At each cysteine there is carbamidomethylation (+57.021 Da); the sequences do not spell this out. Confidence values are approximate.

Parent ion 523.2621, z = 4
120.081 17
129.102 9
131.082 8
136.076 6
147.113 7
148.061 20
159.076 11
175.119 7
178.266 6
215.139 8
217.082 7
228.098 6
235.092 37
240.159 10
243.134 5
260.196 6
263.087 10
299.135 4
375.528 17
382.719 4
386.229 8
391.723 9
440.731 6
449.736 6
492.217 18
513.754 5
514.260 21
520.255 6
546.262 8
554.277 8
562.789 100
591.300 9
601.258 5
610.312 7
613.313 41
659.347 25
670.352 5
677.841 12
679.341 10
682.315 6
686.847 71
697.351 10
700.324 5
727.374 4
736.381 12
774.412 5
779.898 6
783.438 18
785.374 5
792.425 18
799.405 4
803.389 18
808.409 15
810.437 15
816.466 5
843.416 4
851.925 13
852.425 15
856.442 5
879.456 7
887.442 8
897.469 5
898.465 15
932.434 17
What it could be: {"ASSAASGSVFTPFNRPSHNR": "99%"}
Monoisotopic mass: 2089.0089 Da
Intensity explained: 52%
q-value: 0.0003
Organism: Saccharomyces cerevisiae
Stretches of unproven order: A1-S2, S3-A4, N14-R15, P16-N19
Fragment matches: 562.789 [y9(2+)] | 686.847 [y11(2+)] | 613.313 [y10(2+)] | 514.260 [y8(2+)] | 375.528 [y9(3+)] | 120.081 [Imm-F] | 808.409 [y14(2+)] | 852.425 [y15(2+) isotope] | 851.925 [y15(2+)] | 677.841 [y11-H2O(2+)] | 736.381 [y12(2+)] | 159.076 [b2] | 554.277 [y9-NH3(2+)] | 131.082 [a2] | 887.442 [y16(2+)] | 610.312 [y5] | 175.119 [y1] | 779.898 [y13(2+)] | 228.098 [b3-H2O] | 440.731 [y7(2+)] | 601.258 [b8-H2O] | 700.324 [b9-H2O] | 843.416 [y15-NH3(2+)] | 299.135 [b4-H2O] | 727.374 [y12-H2O(2+)] | 799.405 [y14-H2O(2+)]

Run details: The sample is from Saccharomyces cerevisiae. The sample: material: recombinant full-length Sgo1 with condensin holo-complex; treatment: BS3 crosslinking; extract: gel band, GluC then trypsin digest. Cleavage enzyme: trypsin. Acquisition was done on Orbitrap Fusion Lumos.